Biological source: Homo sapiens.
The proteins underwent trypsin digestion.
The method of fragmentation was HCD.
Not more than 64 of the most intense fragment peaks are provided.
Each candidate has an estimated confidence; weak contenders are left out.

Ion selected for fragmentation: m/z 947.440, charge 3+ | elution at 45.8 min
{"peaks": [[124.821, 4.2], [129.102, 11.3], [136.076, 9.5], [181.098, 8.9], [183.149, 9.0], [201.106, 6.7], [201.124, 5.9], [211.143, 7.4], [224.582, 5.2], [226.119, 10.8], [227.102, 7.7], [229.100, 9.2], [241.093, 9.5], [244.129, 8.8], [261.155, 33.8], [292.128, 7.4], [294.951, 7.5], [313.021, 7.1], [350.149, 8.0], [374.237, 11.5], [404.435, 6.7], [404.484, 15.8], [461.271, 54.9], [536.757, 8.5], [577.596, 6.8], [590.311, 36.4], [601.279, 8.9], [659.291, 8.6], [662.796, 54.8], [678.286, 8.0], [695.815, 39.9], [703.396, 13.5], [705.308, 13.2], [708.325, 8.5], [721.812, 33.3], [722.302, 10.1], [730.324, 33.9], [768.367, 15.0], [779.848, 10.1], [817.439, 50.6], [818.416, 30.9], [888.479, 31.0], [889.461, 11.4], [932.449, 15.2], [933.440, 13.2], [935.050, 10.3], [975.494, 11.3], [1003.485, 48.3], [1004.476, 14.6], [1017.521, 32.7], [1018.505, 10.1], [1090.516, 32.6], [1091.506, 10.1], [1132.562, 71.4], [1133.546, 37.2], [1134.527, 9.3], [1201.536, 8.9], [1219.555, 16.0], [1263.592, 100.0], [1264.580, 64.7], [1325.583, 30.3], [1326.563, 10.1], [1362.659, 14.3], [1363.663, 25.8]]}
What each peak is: y2 at 261.155, y3 at 374.237, y4 at 461.271, y5 at 590.311, y6 at 703.396, y7 at 817.439, y8 at 888.479, y9 at 1017.521, y10 at 1132.562, y11 at 1263.592, y12 at 1362.659, b7 at 933.440, b8 at 1004.476, b9 at 1091.506, y1-H2O at 129.102, y2-NH3 at 244.129, b11-NH3^2+ at 659.291, internal SL at 201.124, imm Y at 136.076
Best match: [Acetyl]-YQEKDINASENGSVMDEANLESLNK (85%)
Modifications: acetylation on the N-terminus; Protein: Solute carrier organic anion transporter family member 1B1 (SLCO1B1, Q9Y6L6); Protein's organism: Homo sapiens; Observed mass: 2839.298 Da; Order not fixed by the main ion series: Y1-N7, E10-S13, N24-K25